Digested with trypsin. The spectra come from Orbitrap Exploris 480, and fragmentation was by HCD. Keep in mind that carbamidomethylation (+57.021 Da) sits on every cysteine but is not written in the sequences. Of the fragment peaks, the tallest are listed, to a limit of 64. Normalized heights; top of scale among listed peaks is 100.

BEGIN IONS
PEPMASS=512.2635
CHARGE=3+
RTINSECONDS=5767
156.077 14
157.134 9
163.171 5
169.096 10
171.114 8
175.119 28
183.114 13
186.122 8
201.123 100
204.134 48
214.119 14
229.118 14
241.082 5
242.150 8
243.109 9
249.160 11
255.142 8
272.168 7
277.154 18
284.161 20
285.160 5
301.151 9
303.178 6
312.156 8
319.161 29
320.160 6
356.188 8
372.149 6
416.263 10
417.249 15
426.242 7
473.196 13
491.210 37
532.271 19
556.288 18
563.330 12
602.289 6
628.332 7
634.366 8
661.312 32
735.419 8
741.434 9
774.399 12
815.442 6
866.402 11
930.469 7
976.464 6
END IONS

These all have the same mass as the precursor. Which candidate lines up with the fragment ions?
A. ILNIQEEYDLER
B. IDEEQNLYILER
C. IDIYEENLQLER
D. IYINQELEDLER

D, peptide IYINQELEDLER. How many b and y ions match? 3 for A, 3 for B, 3 for C and 6 for D.

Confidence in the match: high, 99%
Assigned peaks: y1 175.12, a2 249.16, b2 277.15, y3 417.25, y4 532.27, y5 661.31, y6 774.40